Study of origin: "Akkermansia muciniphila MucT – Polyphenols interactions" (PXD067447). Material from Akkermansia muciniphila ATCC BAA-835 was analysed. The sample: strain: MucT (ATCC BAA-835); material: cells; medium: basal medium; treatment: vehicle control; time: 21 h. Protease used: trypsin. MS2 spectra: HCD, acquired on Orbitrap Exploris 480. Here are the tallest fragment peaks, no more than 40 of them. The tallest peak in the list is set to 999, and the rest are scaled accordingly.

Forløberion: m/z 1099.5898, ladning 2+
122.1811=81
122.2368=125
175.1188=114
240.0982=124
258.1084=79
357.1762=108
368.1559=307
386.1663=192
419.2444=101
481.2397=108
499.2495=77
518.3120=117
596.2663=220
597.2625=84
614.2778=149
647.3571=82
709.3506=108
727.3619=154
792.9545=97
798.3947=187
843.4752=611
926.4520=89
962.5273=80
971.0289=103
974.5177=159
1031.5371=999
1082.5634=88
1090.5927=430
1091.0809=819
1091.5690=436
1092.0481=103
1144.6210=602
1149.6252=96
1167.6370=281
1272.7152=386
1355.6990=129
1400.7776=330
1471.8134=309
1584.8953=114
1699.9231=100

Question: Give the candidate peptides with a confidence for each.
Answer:
1. EQQLDLAQKIGMPVEVIMR (firm, 99%)

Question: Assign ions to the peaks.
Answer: y1 at 175.1188, b2-H2O at 240.0982, b2 at 258.1084, internal QLD at 357.1762, b3-H2O at 368.1559, b3 at 386.1663, y3 at 419.2444, b4-H2O at 481.2397, b4 at 499.2495, y4 at 518.3120, b5-H2O at 596.2663, b5 at 614.2778, y5 at 647.3571, b6-H2O at 709.3506, b6 at 727.3619, y14++ at 792.9545, b7 at 798.3947, y7 at 843.4752, b8 at 926.4520, y17-NH3++ at 962.5273, y17++ at 971.0289, y8 at 974.5177, y9 at 1031.5371, precursor-NH3++ at 1091.0809, y10 at 1144.6210, b10-H2O at 1149.6252, b10 at 1167.6370, y11 at 1272.7152, b12 at 1355.6990, y12 at 1400.7776, y13 at 1471.8134, y14 at 1584.8953, y15 at 1699.9231